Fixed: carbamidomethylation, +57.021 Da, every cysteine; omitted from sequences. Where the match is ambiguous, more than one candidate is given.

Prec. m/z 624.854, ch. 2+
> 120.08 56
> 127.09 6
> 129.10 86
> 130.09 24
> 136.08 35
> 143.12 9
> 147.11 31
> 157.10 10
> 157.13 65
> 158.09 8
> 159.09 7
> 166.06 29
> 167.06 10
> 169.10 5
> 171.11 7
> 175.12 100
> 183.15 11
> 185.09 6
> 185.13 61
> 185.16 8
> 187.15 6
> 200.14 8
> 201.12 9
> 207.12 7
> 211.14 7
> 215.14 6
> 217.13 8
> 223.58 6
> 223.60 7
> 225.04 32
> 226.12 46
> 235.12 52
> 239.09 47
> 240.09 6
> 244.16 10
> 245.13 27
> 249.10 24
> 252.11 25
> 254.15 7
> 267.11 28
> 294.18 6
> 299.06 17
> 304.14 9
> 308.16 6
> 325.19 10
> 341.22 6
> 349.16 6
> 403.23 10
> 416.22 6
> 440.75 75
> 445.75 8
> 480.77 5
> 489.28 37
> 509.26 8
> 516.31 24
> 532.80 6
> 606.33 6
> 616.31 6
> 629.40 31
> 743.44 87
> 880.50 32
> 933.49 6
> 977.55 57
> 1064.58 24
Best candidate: ALSPHNILLDR
Probability: 0.99
Alternatives: none
Elemental formula: C55H93N17O16; Intensity explained: 53%; Bonds covered: 8 of 10; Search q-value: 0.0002; Residues the ladder does not order: A1-L2, L9-D10
Peaks accounted for:
* 175.12 = y1
* 743.44 = y6
* 440.75 = y7++
* 157.13 = a2
* 185.13 = b2
* 977.55 = y8
* 235.12 = int. PH
* 489.28 = y8++
* 880.50 = y7
* 629.40 = y5
* 252.11 = int. HN
* 1064.58 = y9
* 516.31 = y4
* 403.23 = y3
* 244.16 = a3
* 157.10 = int. SP-CO
* 201.12 = int. LS
* 158.09 = y1-NH3
* 207.12 = int. PH-CO
* 254.15 = b3-H2O
* 185.09 = int. SP
* 349.16 = int. PHN
* 341.22 = int. NIL
* 480.77 = y8-NH3++

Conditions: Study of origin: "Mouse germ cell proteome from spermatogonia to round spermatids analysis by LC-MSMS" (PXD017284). Species of origin: Mus musculus. Experimental condition: material: male germ cells; fraction: fraction 4. Protease: trypsin. Run on Q Exactive HF, fragmented with HCD.